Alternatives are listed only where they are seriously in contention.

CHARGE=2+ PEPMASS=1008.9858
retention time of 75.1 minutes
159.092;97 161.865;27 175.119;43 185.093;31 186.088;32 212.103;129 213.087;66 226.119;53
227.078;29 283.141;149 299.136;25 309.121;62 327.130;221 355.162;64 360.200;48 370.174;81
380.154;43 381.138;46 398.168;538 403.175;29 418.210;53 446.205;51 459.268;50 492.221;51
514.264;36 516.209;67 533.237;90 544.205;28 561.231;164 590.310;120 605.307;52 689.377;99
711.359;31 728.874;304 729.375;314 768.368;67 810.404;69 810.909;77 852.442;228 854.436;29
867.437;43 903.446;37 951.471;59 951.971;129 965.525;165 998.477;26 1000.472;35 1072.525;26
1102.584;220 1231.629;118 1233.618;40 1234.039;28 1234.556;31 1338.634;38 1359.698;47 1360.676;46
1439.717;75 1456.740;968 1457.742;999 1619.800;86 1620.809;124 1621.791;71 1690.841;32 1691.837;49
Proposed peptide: DPNAYPQEHLYVMVNAR (confidence 0.99)
PTMs: none
Chemical formula: C89H133N25O27S
Calculated mass: 2015.9523 Da
Mass error: +2.3 ppm
Backbone bonds with an ion: 15 of 16
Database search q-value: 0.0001
Residues the ladder does not order: N15-A16
Assigned peaks: 175.12 -> y1, 360.20 -> y3, 459.27 -> y4, 590.31 -> y5, 689.38 -> y6, 852.44 -> y7, 965.53 -> y8, 1102.58 -> y9, 1231.63 -> y10, 1359.70 -> y11, 1456.74 -> y12, 728.87 -> y12++, 1619.80 -> y13, 810.40 -> y13++, 1690.84 -> y14, 951.47 -> y16++, 213.09 -> b2, 327.13 -> b3, 398.17 -> b4, 561.23 -> b5, 1439.72 -> y12-NH3, 309.12 -> b3-H2O, 380.15 -> b4-H2O, 381.14 -> b4-NH3, 544.21 -> b5-NH3, 185.09 -> a2, 299.14 -> a3, 370.17 -> a4, 533.24 -> a5, 1000.47 -> precursor-NH3++, 186.09 -> NA internal, 212.10 -> PN internal, 226.12 -> PQ internal, 283.14 -> PNA internal, 355.16 -> PQE internal, 446.21 -> PNAY internal, 492.22 -> PQEH internal, 605.31 -> PQEHL internal, 768.37 -> PQEHLY internal, 729.38 -> y12++ iso1, 810.91 -> y13++ iso1, 951.97 -> y16++ iso1, 1457.74 -> y12 iso1, 1620.81 -> y13 iso1, 1691.84 -> y14 iso1

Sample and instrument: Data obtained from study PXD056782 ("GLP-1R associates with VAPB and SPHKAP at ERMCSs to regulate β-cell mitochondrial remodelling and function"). The sample was sourced from Rattus norvegicus. Sample details: material: beta cell line (insulinoma cells); extract: anti-FLAG co-immunoprecipitate, on-bead tryptic digest. Proteins were subjected to digestion with trypsin. Mass spectrometer Q Exactive, fragmentation HCD.